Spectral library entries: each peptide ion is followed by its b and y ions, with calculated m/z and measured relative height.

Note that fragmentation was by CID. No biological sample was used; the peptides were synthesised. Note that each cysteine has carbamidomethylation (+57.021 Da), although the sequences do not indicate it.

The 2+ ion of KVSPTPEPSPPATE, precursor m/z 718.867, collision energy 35
228.171 : 2% b2
249.108 : 9% y2
315.203 : 5% b3
320.145 : 1% y3
370.203 : 1% b7 2+
412.255 : 1% b4
417.198 : 7% y4
462.245 : 1% b9 2+
510.772 : 1% b10 2+
513.303 : 28% b5
514.251 : 100% y5
559.298 : 4% b11 2+
594.817 : 9% b12 2+
601.283 : 3% y6
610.356 : 2% b6
645.340 : 80% b13 2+
698.336 : 42% y7
739.398 : 54% b7
827.378 : 2% y8
836.451 : 3% b8
923.483 : 89% b9
924.431 : 69% y9
1020.536 : 7% b10
1025.479 : 2% y10
1117.589 : 1% b11
1122.531 : 15% y11
1188.626 : 29% b12
1209.563 : 11% y12
1289.674 : 3% b13
1308.632 : 1% y13

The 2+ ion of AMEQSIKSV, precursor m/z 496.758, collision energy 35
203.085 : 31% b2
205.118 : 83% y2
267.168 : 1% y5 2+
331.198 : 2% y6 2+
332.127 : 17% b3
333.213 : 81% y3
394.702 : 8% b7 2+
395.719 : 27% y7 2+
438.218 : 54% b8 2+
446.297 : 30% y4
460.186 : 21% b4
461.239 : 22% y8 2+
533.329 : 37% y5
547.218 : 15% b5
660.302 : 100% b6
661.388 : 59% y6
788.397 : 67% b7
790.430 : 84% y7
875.429 : 42% b8
921.471 : 1% y8

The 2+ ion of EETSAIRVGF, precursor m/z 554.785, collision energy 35
166.086 : 6% y1
223.108 : 14% y2
259.092 : 7% b2
296.184 : 1% y5 2+
322.176 : 16% y3
331.703 : 1% y6 2+
360.140 : 3% b3
375.219 : 1% y7 2+
394.201 : 1% b7 2+
425.743 : 7% y8 2+
443.735 : 1% b8 2+
447.172 : 1% b4
472.246 : 6% b9 2+
478.277 : 100% y4
490.264 : 1% y9 2+
518.209 : 7% b5
591.361 : 55% y5
631.293 : 8% b6
662.398 : 19% y6
749.430 : 14% y7
787.394 : 9% b7
850.478 : 19% y8
886.463 : 6% b8
943.484 : 3% b9

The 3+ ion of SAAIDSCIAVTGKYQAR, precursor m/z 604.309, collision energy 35
175.119 : 1% y1
230.114 : 11% b3
246.156 : 1% y2
269.143 : 1% y4 2+
333.190 : 1% y5 2+
343.198 : 8% b4
361.701 : 1% y6 2+
374.215 : 1% y3
412.225 : 2% y7 2+
458.225 : 3% b5
461.759 : 2% y8 2+
497.277 : 1% y9 2+
537.278 : 1% y4
553.819 : 1% y10 2+
633.835 : 3% y11 2+
637.824 : 1% b13 2+
665.373 : 1% y5
677.351 : 16% y12 2+
705.287 : 1% b7
719.356 : 1% b14 2+
722.394 : 1% y6
734.864 : 61% y13 2+
783.385 : 1% b15 2+
791.406 : 58% y14 2+
818.371 : 2% b8
818.904 : 1% b16 2+
823.442 : 1% y7
826.925 : 100% y15 2+
862.443 : 1% y16 2+
889.408 : 1% b9
988.477 : 1% b10
993.548 : 1% y9
1106.632 : 1% y10

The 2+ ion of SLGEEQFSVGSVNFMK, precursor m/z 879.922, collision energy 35
258.145 : 2% b3
278.153 : 4% y2
387.187 : 6% b4
425.222 : 8% y3
441.231 : 3% y8 2+
516.230 : 7% b5
539.265 : 33% y4
558.281 : 4% y10 2+
622.311 : 3% y11 2+
638.333 : 16% y5
644.289 : 12% b6
686.832 : 3% y12 2+
725.365 : 25% y6
751.353 : 5% y13 2+
779.864 : 10% y14 2+
782.387 : 100% y7
791.357 : 25% b7
836.406 : 13% y15 2+
878.389 : 1% b8
968.487 : 47% y9
977.457 : 16% b9
1034.479 : 6% b10
1115.555 : 22% y10
1121.511 : 10% b11
1220.579 : 9% b12
1243.614 : 9% y11
1334.622 : 4% b13
1372.657 : 9% y12
1481.691 : 3% b14
1501.699 : 1% y13
1558.721 : 1% y14
1612.731 : 2% b15

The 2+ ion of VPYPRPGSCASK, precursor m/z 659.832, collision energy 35
197.128 : 2% b2
234.145 : 4% y2
305.137 : 2% y6 2+
305.182 : 2% y3
360.192 : 6% b3
384.214 : 1% b7 2+
457.245 : 2% b4
465.213 : 2% y4
480.240 : 18% y9 2+
507.745 : 1% b9 2+
543.263 : 4% b10 2+
552.245 : 4% y5
561.772 : 33% y10 2+
586.779 : 4% b11 2+
609.266 : 4% y6
610.298 : 100% y11 2+
613.346 : 10% b5
706.319 : 12% y7
710.398 : 1% b6
767.420 : 2% b7
854.452 : 2% b8
862.420 : 3% y8
959.473 : 39% y9
1014.483 : 1% b9
1085.520 : 10% b10
1122.536 : 15% y10
1172.552 : 9% b11
1219.589 : 2% y11

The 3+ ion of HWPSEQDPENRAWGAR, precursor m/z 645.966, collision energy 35
211.103 : 1% b3 2+
245.132 : 1% y4 2+
246.156 : 1% y2
280.651 : 1% y5 2+
303.178 : 1% y3
319.140 : 1% b5 2+
324.146 : 15% b2
358.701 : 1% y6 2+
383.169 : 1% b6 2+
415.723 : 3% y7 2+
421.198 : 1% b3
440.683 : 3% b7 2+
480.244 : 1% y8 2+
489.209 : 6% b8 2+
489.257 : 6% y4
508.230 : 1% b4
528.770 : 32% y9 2+
553.731 : 3% b9 2+
560.294 : 4% y5
586.284 : 4% y10 2+
610.752 : 5% b10 2+
637.273 : 38% b5
650.313 : 1% y11 2+
688.803 : 1% b11 2+
714.834 : 1% y12 2+
716.395 : 1% y6
724.321 : 1% b12 2+
758.350 : 2% y13 2+
765.331 : 5% b6
806.877 : 100% y14 2+
817.361 : 1% b13 2+
830.438 : 1% y7
845.871 : 2% b14 2+
880.358 : 12% b7
881.390 : 9% b15 2+
899.916 : 16% y15 2+
959.481 : 1% y8
977.411 : 1% b8
1056.533 : 2% y9
1106.454 : 1% b9
1171.560 : 1% y10
1376.598 : 1% b11

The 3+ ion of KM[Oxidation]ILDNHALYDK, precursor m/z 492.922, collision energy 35
138.572 : 1% b2 2+
147.113 : 5% y1
195.114 : 3% b3 2+
213.105 : 1% y3 2+
262.140 : 7% y2
276.138 : 2% b2
305.166 : 1% y5 2+
309.170 : 1% b5 2+
366.191 : 1% b6 2+
373.695 : 19% y6 2+
389.222 : 6% b3
425.203 : 13% y3
430.717 : 100% y7 2+
434.721 : 33% b7 2+
470.239 : 36% b8 2+
502.306 : 2% b4
526.781 : 18% b9 2+
538.287 : 34% y4
544.772 : 14% y9 2+
601.314 : 29% y10 2+
608.313 : 10% b10 2+
609.324 : 53% y5
617.333 : 52% b5
665.827 : 59% b11 2+
674.832 : 74% y11 2+
731.376 : 7% b6
746.383 : 3% y6
860.426 : 2% y7
868.435 : 1% b7
939.472 : 1% b8
975.453 : 3% y8
1052.556 : 1% b9
1088.537 : 4% y9

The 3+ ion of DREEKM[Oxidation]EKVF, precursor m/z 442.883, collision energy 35
136.571 : 1% b2 2+
261.650 : 1% y4 2+
265.614 : 12% b4 2+
329.661 : 4% b5 2+
335.167 : 5% y5 2+
393.250 : 11% y3
399.215 : 21% y6 2+
401.178 : 65% b3
522.292 : 23% y4
528.258 : 2% y8 2+
530.221 : 53% b4
581.282 : 100% b9 2+
606.308 : 6% y9 2+
658.315 : 42% b5
669.328 : 21% y5
797.423 : 1% y6
805.351 : 1% b6
926.465 : 1% y7
934.393 : 3% b7
1055.508 : 1% y8
1062.488 : 1% b8

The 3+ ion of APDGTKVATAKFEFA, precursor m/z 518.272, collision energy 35
169.097 : 4% b2
237.123 : 6% y2
284.124 : 3% b3
321.168 : 4% y5 2+
335.182 : 5% b7 2+
341.146 : 3% b4
356.687 : 9% y6 2+
366.166 : 1% y3
370.701 : 6% b8 2+
407.211 : 5% y7 2+
421.224 : 2% b9 2+
442.193 : 6% b5
492.263 : 8% y9 2+
513.234 : 3% y4
570.288 : 4% b6
594.325 : 4% b12 2+
606.835 : 2% y11 2+
635.346 : 21% y12 2+
641.329 : 6% y5
658.846 : 29% b13 2+
669.357 : 70% b7
692.859 : 100% y13 2+
712.366 : 8% y6
732.380 : 76% b14 2+
740.394 : 5% b8
741.385 : 18% y14 2+
813.414 : 10% y7
841.441 : 2% b9
884.451 : 3% y8
912.479 : 2% b10
983.520 : 1% y9
1040.573 : 1% b11
1187.642 : 1% b12

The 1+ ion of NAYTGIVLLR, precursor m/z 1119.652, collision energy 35
349.151 : 16% b3
401.287 : 29% y3
450.198 : 13% b4
500.355 : 47% y4
507.220 : 39% b5
613.440 : 41% y5
620.304 : 86% b6
670.461 : 75% y6
719.372 : 100% b7
771.509 : 60% y7
832.456 : 87% b8
934.572 : 66% y8
945.540 : 50% b9
1005.609 : 56% y9

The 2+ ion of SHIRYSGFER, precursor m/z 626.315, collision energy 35
175.119 : 2% y1
225.098 : 41% b2
298.145 : 1% y5 2+
304.162 : 3% y2
329.177 : 1% b5 2+
338.182 : 22% b3
372.693 : 2% b6 2+
401.204 : 2% b7 2+
451.230 : 4% y3
457.728 : 9% y7 2+
474.738 : 6% b8 2+
494.283 : 20% b4
508.251 : 12% y4
514.270 : 18% y8 2+
539.259 : 21% b9 2+
582.799 : 10% y9 2+
595.283 : 57% y5
657.347 : 4% b5
744.379 : 9% b6
758.347 : 49% y6
801.400 : 11% b7
914.448 : 4% y7
948.469 : 24% b8
1027.532 : 2% y8
1077.511 : 100% b9
1164.591 : 1% y9

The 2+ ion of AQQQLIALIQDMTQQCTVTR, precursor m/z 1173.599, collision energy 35
328.162 : 1% b3
375.235 : 2% y3
456.220 : 2% b4
476.283 : 7% y4
569.304 : 8% b5
620.276 : 1% y10 2+
636.313 : 22% y5
682.388 : 13% b6
684.306 : 1% y11 2+
753.425 : 16% b7
764.372 : 42% y6
797.390 : 1% y13 2+
832.908 : 2% y14 2+
866.509 : 39% b8
892.431 : 26% y7
945.992 : 2% y16 2+
979.594 : 43% b9
993.478 : 33% y8
1010.022 : 2% y17 2+
1107.652 : 10% b10
1124.519 : 22% y9
1138.080 : 2% y19 2+
1222.679 : 9% b11
1239.546 : 50% y10
1353.719 : 12% b12
1367.604 : 100% y11
1454.767 : 11% b13
1480.688 : 68% y12
1582.826 : 15% b14
1593.772 : 39% y13
1664.809 : 56% y14
1710.884 : 13% b15
1777.894 : 14% y15
1870.915 : 4% b16
1890.978 : 5% y16
1971.963 : 3% b17

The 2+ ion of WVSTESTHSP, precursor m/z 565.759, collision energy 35
203.103 : 2% y2
286.155 : 29% b2
329.146 : 3% y6 2+
340.162 : 2% y3
373.187 : 5% b3
379.669 : 1% y7 2+
423.185 : 3% y8 2+
441.209 : 3% y4
474.235 : 3% b4
508.228 : 11% b9 2+
528.241 : 13% y5
603.277 : 4% b5
657.284 : 5% y6
690.309 : 1% b6
758.332 : 9% y7
791.357 : 1% b7
845.364 : 100% y8
928.416 : 4% b8
944.432 : 3% y9
1015.448 : 6% b9